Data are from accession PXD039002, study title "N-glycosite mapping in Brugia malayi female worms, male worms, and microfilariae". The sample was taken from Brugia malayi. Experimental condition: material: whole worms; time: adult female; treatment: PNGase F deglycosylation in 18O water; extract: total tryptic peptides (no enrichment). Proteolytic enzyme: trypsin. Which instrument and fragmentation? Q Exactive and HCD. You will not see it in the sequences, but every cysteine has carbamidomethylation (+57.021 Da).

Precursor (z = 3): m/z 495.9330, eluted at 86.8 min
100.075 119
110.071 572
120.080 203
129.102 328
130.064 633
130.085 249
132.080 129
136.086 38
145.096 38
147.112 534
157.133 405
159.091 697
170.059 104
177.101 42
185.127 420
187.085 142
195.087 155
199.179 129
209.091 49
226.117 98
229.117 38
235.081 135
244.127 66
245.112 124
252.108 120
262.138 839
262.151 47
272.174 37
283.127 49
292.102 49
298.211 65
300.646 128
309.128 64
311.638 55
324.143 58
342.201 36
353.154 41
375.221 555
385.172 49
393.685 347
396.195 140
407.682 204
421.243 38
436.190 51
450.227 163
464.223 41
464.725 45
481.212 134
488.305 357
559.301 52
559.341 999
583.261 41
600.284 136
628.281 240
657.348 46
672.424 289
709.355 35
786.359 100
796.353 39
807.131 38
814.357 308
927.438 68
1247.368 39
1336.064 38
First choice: ATNHGFWLAIIDK
Chance of being right: 0.99
Theoretical neutral mass: 1484.7776 Da; Mass error: -0.3 ppm; Share of listed intensity explained: 74%; Taxon: Brugia malayi; Order not fixed by the main ion series: A1-T2, N3-G5
Fragment annotation:
- 559.341: y5
- 262.138: y2
- 159.091: imm W
- 110.071: imm H
- 375.221: y3
- 147.112: y1
- 185.127: int(LA)
- 157.133: int(LA-CO)
- 488.305: y4
- 129.102: y1-H2O
- 814.357: b7
- 672.424: y6
- 130.085: y1-NH3
- 628.281: b6
- 407.682: b7 2+
- 120.080: imm F
- 195.087: int(HG)
- 600.284: a6
- 481.212: b5
- 245.112: y2-NH3
- 252.108: int(NH)
- 786.359: a7
- 927.438: b8
- 244.127: y2-H2O
- 298.211: int(LAI)
- 309.128: int(NHG)
- 657.348: y11 2+
- 464.725: b8 2+ isotope
- 464.223: b8 2+
- 353.154: int(TNH)
- 796.353: b7-H2O
- 145.096: a2
- 421.243: y7-NH3 2+
- 229.117: int(ID)
- 342.201: int(IID)